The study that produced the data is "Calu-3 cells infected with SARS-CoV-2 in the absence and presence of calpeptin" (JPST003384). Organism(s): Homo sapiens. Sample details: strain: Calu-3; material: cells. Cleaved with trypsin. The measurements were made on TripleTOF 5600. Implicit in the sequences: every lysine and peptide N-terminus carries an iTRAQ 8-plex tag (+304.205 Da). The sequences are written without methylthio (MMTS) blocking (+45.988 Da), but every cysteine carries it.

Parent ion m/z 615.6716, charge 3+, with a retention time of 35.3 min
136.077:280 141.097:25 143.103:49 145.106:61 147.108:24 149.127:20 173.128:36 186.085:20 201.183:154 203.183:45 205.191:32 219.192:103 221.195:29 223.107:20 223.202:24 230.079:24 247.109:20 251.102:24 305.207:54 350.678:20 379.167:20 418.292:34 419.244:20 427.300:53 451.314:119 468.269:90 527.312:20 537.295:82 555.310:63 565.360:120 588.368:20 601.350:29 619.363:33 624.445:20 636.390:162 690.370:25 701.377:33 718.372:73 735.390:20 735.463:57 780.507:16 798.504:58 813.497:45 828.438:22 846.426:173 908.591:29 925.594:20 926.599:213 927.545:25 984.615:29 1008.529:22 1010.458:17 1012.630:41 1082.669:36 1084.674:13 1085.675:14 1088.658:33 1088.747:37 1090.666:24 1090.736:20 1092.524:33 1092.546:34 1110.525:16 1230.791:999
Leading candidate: YSYQYTVANK
Conf.: secure
Chemical formula: C71[13C]14H129N19[15N]2O24
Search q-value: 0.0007
Identified fragments:
136.077 280 immonium Y
141.097 25 ?
143.103 49 ?
145.106 61 ?
147.108 24 ?
149.127 20 ?
173.128 36 ?
186.085 20 ?
201.183 154 ?
203.183 45 ?
205.191 32 ?
219.192 103 ?
221.195 29 ?
223.107 20 ?
223.202 24 ?
230.079 24 ?
247.109 20 ?
251.102 24 ?
305.207 54 ?
350.678 20 ?
379.167 20 ?
418.292 34 ?
419.244 20 ?
427.300 53 ?
451.314 119 y1
468.269 90 b1
527.312 20 a2
537.295 82 b2-H2O
555.310 63 b2
565.360 120 y2
588.368 20 ?
601.350 29 ?
619.363 33 y3-NH3
624.445 20 ?
636.390 162 y3
690.370 25 a3
701.377 33 ?
718.372 73 b3
735.390 20 ?
735.463 57 y4
780.507 16 ?
798.504 58 ?
813.497 45 ?
828.438 22 ?
846.426 173 b4
908.591 29 ?
925.594 20 ?
926.599 213 ?
927.545 25 ?
984.615 29 ?
1008.529 22 ?
1010.458 17 ?
1012.630 41 ?
1082.669 36 ?
1084.674 13 ?
1085.675 14 ?
1088.658 33 ?
1088.747 37 ?
1090.666 24 ?
1090.736 20 ?
1092.524 33 b6-H2O
1092.546 34 ?
1110.525 16 b6
1230.791 999 ?